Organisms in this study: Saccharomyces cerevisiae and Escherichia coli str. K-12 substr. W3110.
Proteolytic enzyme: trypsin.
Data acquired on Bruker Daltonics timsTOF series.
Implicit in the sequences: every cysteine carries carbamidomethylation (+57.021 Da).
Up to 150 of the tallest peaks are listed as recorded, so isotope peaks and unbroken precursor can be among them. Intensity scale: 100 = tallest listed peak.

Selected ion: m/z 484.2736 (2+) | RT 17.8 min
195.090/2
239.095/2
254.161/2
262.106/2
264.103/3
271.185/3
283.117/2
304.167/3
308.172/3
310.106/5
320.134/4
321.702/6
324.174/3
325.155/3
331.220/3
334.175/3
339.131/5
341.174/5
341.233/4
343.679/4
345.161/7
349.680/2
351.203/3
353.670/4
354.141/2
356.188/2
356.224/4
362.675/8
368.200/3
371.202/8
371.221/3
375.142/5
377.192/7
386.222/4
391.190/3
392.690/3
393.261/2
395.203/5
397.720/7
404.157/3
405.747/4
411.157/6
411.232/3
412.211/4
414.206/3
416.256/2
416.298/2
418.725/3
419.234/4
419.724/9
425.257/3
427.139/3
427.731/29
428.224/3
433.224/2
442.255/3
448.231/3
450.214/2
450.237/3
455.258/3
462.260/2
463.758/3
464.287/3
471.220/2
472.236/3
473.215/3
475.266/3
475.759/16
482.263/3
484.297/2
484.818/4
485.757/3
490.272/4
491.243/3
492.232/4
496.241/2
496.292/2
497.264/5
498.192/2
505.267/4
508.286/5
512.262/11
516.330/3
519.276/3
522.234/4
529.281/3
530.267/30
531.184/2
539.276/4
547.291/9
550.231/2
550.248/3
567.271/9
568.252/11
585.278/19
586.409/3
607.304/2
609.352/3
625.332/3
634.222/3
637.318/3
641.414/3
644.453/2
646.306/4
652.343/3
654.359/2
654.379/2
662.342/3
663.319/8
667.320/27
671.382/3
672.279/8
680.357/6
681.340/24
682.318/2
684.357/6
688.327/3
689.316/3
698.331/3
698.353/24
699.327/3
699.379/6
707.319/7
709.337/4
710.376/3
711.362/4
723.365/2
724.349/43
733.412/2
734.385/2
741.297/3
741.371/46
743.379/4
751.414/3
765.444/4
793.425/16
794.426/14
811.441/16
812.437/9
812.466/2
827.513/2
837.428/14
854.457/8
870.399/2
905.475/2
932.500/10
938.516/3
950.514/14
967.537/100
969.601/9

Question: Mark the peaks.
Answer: y2 +RR (331.22) | y4 +SE (547.29) | y5 +H (684.36) | y6 +G (741.37) | y7 +I (854.46) | y7++ (427.73) | b5 (508.29) | b6 +E (637.32) | b7 +R (793.43) | y3-H2O (442.26) | y4-H2O (529.28) | y4-NH3 (530.27) | y5-NH3 (667.32) | y6-H2O (723.37) | y6-NH3 (724.35) | y6-NH3++ (362.68) | y7-NH3 (837.43) | y7-H2O++ (418.73) | b5-H2O (490.27) | precursor-H2O++ (475.27) | precursor-NH3++ (475.76) | precursor (967.54) | int. IGH (308.17) | int. HSE (354.14) | int. IGHS (395.20) | int. GHSE (411.16) | b7 M+1 (794.43)

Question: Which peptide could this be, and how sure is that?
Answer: IIGHSERR
Confidence: 0.95

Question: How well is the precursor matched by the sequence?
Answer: Error -3.4 ppm vs. calculated m/z 484.2752.

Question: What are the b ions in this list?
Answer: b5, b6 and b7.